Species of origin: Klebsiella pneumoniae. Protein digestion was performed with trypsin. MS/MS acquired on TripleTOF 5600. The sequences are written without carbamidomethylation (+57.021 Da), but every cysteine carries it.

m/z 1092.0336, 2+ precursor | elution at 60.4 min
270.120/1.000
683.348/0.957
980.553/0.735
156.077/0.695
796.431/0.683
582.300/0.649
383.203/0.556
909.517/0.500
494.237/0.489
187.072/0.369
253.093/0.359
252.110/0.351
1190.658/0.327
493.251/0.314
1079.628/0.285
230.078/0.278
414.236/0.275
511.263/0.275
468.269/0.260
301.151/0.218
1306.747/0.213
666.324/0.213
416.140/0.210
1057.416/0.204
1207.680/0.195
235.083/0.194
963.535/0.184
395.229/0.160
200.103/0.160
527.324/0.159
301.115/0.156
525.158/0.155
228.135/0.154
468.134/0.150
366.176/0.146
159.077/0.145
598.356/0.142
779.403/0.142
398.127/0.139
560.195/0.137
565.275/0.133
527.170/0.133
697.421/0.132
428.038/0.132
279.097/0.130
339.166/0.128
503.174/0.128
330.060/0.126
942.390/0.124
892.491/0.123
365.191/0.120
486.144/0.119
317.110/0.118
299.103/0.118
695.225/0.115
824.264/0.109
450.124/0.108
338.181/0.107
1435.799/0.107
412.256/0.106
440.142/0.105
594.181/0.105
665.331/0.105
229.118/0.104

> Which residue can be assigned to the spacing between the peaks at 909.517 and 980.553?
With a residue mass of 71.037, alanine (A) matches the gap of 71.036.

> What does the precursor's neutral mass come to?
Neutral mass = 2 × (m/z − 1.00728) = 2182.053 Da.

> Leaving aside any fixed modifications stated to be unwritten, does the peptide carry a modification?
Negative.

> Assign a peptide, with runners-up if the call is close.
1) GENDSGSTEVQVALLTAQINH | secure, 99%

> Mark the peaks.
| m/z | ion |
|---|---|
| 270.120 | y(2) |
| 683.348 | y(6) |
| 980.553 | y(9) |
| 156.077 | y(1) |
| 796.431 | y(7) |
| 582.300 | y(5) |
| 383.203 | y(3) |
| 909.517 | y(8) |
| 494.237 | y(4)-NH3 |
| 187.072 | b(2) |
| 253.093 | y(2)-NH3 |
| 252.110 | y(2)-H2O |
| 1190.658 | y(11)-NH3 |
| 493.251 | y(4)-H2O |
| 1079.628 | y(10) |
| 230.078 | internal-ND |
| 414.236 | internal-LTAQ |
| 511.263 | y(4) |
| 301.151 | internal-TAQ |
| 1306.747 | y(12) |
| 666.324 | y(6)-NH3 |
| 416.140 | b(4) |
| 1207.680 | y(11) |
| 963.535 | y(9)-NH3 |
| 200.103 | internal-AQ |
| 301.115 | b(3) |
| 228.135 | internal-VQ |
| 366.176 | y(3)-NH3 |
| 159.077 | a(2) |
| 779.403 | y(7)-NH3 |
| 398.127 | b(4)-H2O |
| 560.195 | b(6) |
| 565.275 | y(5)-NH3 |
| 503.174 | b(5) |
| 892.491 | y(8)-NH3 |
| 365.191 | y(3)-H2O |
| 486.144 | b(5)-NH3 |
| 317.110 | internal-NDS |
| 1435.799 | y(13) |
| 412.256 | internal-QVAL |
| 665.331 | y(6)-H2O |
| 229.118 | internal-EV |

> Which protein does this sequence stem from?
Small ribosomal subunit protein uS15 (rpsO, A6TEI4), residues 18 to 38.

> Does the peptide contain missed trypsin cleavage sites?
None were missed.

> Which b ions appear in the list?
b2, b3, b4, b5 and b6.

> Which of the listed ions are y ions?
y1, y2, y3, y4, y5, y6, y7, y8, y9, y10, y11, y12 and y13.